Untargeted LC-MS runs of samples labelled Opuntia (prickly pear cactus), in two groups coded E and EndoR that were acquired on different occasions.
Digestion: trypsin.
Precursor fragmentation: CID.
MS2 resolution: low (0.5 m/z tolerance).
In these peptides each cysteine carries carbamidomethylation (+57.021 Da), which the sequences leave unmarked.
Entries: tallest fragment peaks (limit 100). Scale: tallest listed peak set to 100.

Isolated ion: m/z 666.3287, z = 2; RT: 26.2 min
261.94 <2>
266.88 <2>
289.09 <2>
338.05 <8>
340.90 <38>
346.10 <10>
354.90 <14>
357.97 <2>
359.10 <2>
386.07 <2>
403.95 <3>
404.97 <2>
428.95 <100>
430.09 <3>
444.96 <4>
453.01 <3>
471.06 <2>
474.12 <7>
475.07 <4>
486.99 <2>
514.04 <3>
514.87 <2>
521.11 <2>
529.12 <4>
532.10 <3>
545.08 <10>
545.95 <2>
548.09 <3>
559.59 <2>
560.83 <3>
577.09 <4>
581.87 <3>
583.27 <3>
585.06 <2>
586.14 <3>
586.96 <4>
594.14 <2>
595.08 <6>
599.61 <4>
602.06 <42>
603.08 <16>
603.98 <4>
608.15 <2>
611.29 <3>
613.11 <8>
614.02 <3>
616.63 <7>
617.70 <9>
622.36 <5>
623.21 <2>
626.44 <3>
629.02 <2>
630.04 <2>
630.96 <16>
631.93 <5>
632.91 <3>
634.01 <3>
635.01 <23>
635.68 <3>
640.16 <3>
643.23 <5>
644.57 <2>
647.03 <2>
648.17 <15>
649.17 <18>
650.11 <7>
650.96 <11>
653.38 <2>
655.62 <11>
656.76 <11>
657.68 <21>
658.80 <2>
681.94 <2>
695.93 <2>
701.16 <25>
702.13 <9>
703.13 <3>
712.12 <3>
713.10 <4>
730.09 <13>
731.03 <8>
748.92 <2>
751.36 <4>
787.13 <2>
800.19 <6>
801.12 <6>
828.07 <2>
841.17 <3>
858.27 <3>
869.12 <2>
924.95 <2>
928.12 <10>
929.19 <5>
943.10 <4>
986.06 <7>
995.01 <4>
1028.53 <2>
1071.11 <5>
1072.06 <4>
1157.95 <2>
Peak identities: 289.09 [y2+ +NR], 346.10 [y3+ +G], 474.12 [y4+ +Q], 545.08 [y5+ +A], 602.06 [y6+ +G], 701.16 [y7+ +V], 800.19 [y8+ +V], 928.12 [y9+ +Q], 403.95 [b4+], 532.10 [b5+ +Q], 630.96 [b6+ +V], 730.09 [b7+ +V], 858.27 [b9+ +GA], 613.11 [b6-H2O+], 712.12 [b7-H2O+], 713.10 [b7-NH3+], 841.17 [b9-NH3+], 545.95 [y5+ M+1], 603.08 [y6+ M+1], 631.93 [b6+ M+1], 702.13 [y7+ M+1], 731.03 [b7+ M+1], 929.19 [y9+ M+1]
Candidate peptides:
1) SGCVQVVGAQGNR (prob. 0.99)
Modifications: only the fixed ones; Chemical formula: C52H90N20O19S; Theoretical neutral mass: 1330.6412 Da; Mass error: +1.2 ppm; Bond coverage: 8 of 12; Termini: one end was not made by the enzyme